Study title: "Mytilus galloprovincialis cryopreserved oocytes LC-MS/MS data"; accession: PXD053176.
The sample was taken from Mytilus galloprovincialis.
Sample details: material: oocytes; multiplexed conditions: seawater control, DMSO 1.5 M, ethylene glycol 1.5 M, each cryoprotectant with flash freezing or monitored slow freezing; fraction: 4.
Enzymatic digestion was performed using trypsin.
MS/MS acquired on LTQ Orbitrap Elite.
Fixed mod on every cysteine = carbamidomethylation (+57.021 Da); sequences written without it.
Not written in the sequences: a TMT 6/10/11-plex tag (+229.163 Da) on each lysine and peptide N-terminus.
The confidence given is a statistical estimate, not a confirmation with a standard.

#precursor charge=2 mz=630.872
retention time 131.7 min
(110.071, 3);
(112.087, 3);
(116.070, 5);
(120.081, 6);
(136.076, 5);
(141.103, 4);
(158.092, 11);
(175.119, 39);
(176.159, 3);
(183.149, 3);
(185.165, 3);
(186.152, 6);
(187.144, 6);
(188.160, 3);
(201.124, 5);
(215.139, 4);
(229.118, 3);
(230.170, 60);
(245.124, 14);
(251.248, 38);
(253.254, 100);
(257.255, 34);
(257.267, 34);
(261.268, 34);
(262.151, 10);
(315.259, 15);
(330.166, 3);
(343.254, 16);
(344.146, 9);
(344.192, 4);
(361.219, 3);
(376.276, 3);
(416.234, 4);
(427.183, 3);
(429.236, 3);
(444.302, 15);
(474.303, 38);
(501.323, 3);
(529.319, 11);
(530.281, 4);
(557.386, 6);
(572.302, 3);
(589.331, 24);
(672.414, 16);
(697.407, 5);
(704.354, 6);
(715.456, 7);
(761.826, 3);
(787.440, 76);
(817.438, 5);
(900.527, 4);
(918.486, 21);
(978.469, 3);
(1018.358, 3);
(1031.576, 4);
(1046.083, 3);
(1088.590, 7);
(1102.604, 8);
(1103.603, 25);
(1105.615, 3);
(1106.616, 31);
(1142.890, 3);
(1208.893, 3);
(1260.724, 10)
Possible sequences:
- LTLDDIVSR (confident)
Mods: only the fixed ones
Share of listed intensity explained: 47%
Taxon: Mytilus galloprovincialis
Matched peaks: y1 +R (175.119) | y2 +S (262.151) | y3 +V (361.219) | y4 +I (474.303) | y5 +D (589.331) | y6 +D (704.354) | y7 +L (817.438) | y8 +T (918.486) | b1 +L (343.254) | b2 +T (444.302) | b3 +L (557.386) | b4 +D (672.414) | b5 +D (787.440) | b6 +I (900.527) | y1-NH3 (158.092) | y2-NH3 (245.124) | y3-NH3 (344.192) | y5-NH3 (572.302) | a1 (315.259) | int. TLD (330.166) | int. LDD (344.146) | Imm-R-NH3 (112.087) | intact tag (230.170)